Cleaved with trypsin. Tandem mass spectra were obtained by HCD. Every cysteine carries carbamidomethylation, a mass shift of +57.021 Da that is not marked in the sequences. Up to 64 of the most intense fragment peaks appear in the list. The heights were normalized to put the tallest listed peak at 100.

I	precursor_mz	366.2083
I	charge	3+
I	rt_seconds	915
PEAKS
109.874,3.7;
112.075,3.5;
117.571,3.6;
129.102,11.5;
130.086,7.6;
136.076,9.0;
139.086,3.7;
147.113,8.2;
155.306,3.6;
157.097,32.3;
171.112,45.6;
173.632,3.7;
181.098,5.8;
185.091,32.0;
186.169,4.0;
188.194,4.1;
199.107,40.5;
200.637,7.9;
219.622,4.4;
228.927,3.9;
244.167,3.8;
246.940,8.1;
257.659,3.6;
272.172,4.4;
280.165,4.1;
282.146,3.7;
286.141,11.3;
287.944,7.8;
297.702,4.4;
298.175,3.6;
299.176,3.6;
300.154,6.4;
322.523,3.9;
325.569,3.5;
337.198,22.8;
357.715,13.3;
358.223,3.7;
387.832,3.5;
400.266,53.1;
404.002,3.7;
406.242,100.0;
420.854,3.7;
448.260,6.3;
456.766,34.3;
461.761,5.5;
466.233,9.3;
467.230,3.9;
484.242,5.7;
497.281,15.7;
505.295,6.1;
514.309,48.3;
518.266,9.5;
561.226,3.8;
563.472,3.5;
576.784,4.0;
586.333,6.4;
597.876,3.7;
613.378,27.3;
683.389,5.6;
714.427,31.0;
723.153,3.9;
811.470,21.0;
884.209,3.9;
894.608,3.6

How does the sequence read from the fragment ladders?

Precursor m/z 366.2083 at 3+ works out to 1095.603 Da neutral mass.

y-ion ladder, read starting at the C-terminus, from H2O plus a proton (19.018):
y1 147.113: +128.095 = K
y3 400.266: +253.153 = maybe P + R; order not shown
y4 514.309: +114.043 = N
y5 613.378: +99.069 = V
y6 714.427: +101.049 = T
y7 811.470: +97.043 = P
Mass difference, last y ion to MH+: 285.14 = maybe E + R, or V + W; order not shown

b ions in order from the N-terminus, measured from a proton (1.007):
b2 185.091: +184.084 = maybe P + S; order not shown
b3 286.141: +101.050 = T
b5 484.242: +198.101 = maybe P + T; order not shown

Putting the steps together: (184.084 Da)TPTVN(253.153 Da)K. This is not a full sequence.

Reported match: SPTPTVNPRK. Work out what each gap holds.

Gap 184.084 -> SP (184.085)
Gap 253.153 -> PR (253.154)
Its calculated mass is 1095.604 Da, and the precursor gives 1095.603.

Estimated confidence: confident
Assignments: {"129.102": "y1-H2O", "130.086": "y1-NH3", "147.113": "y1", "157.097": "a2", "171.112": "int(PT-CO)", "181.098": "int(PT-H2O)", "185.091": "b2", "199.107": "int(PT)", "200.637": "y3 2+", "257.659": "y4 2+", "280.165": "int(PTV-H2O)", "282.146": "int(TPT-H2O)", "286.141": "b3", "298.175": "int(PTV)", "300.154": "int(TPT)", "337.198": "y9 3+", "357.715": "y6 2+", "400.266": "y3", "406.242": "y7 2+", "448.260": "y8-NH3 2+", "456.766": "y8 2+", "466.233": "b5-H2O", "484.242": "b5", "497.281": "y4-NH3", "505.295": "y9 2+", "514.309": "y4", "613.378": "y5", "714.427": "y6", "811.470": "y7"}